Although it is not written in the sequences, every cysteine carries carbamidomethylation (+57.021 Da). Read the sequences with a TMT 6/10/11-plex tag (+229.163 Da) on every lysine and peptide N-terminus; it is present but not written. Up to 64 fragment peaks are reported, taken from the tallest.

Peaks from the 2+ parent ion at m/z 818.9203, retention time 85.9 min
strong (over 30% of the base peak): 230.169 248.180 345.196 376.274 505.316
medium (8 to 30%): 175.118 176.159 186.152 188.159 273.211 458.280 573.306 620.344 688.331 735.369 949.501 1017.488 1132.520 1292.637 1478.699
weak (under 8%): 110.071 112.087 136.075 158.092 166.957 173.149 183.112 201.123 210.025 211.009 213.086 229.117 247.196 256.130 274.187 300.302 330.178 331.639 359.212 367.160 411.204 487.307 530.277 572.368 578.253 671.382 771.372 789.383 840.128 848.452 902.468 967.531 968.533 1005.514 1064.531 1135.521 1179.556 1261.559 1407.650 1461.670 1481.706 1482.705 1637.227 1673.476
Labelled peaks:
| m/z | ion |
|---|---|
| 376.274 | y1+ +K |
| 505.316 | y2+ +E |
| 620.344 | y3+ +D |
| 735.369 | y4+ +D |
| 848.452 | y5+ +I |
| 949.501 | y6+ +T |
| 1064.531 | y7+ +D |
| 1179.556 | y8+ +D |
| 1292.637 | y9+ +L |
| 345.196 | b1+ +N[Deamidated] |
| 458.280 | b2+ +L |
| 573.306 | b3+ +D |
| 688.331 | b4+ +D |
| 789.383 | b5+ +T |
| 902.468 | b6+ +I |
| 1017.488 | b7+ +D |
| 1132.520 | b8+ +D |
| 1261.559 | b9+ +E |
| 487.307 | y2-H2O+ |
| 771.372 | b5-H2O+ |
| 201.123 | int LD-CO |
| 229.117 | int LD |
| 230.169 | whole tag |
ID: N[Deamidated]LDDTIDDEK (0.99)
Precursor error: +0.9 ppm | Cleavages seen: 9 of 9

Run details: The sample derives from Homo sapiens. Cell lysates digested, labelled with tandem mass tags, phosphopeptides enriched by immobilized metal affinity chromatography (stepwise elution fractions); LC-MS/MS on a Q Exactive with MS2-based TMT quantitation. Recorded for this sample: strain: MIA PaCa-2; material: cells. The protein sample was treated with trypsin for digestion. The data come from Q Exactive.